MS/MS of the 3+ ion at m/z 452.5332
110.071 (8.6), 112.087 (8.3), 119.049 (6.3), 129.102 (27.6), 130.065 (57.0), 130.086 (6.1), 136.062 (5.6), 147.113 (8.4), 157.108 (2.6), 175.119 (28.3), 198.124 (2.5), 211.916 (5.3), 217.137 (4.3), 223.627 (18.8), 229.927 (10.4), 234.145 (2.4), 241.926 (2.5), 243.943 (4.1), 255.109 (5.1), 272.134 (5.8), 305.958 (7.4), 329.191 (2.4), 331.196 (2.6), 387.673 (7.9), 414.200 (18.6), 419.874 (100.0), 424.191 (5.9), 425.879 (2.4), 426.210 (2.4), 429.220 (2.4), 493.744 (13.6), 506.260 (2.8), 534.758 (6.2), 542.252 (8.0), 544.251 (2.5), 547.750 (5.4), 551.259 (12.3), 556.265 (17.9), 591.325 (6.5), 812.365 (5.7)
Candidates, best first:
1) RDGWS(+79.97)LDRDR (prob. 90%)
Mods: phosphorylation on S5 | Monoisotopic mass: 1354.5779 Da | Backbone bonds with an ion: 3 of 9 | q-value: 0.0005 | Protein: RNA-binding protein 15 (RBM15, Q96T37) | Position in protein: 618-627 | Protein's organism: Homo sapiens
Peak assignments: 419.87 = prec-H3PO4+++, 175.12 = y1+, 223.63 = y3++, 493.74 = y8-H3PO4++, 551.26 = y9-H3PO4++, 112.09 = imm R-NH3, 542.25 = b9-H3PO4++, 272.13 = b2+, 812.37 = b7-H3PO4+, 255.11 = b2-NH3+, 157.11 = y1-H2O+, 544.25 = y4-NH3+, 429.22 = y3-NH3+

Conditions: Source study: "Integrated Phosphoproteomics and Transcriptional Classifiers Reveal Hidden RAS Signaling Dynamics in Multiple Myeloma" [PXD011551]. Species: Homo sapiens. Cells lysed in guanidine HCl, trypsin digested, desalted on C18, phosphopeptides enriched by Fe3+-IMAC; nanoLC 3.5 h gradient on C18, Q Exactive Plus, data-dependent HCD, label-free. Sample details: health: multiple myeloma; strain: AMO-1; extract: phosphopeptide enrichment (Fe3+-IMAC). Proteins were cut into peptides with trypsin. Instrument and fragmentation method: Q Exactive Plus, HCD.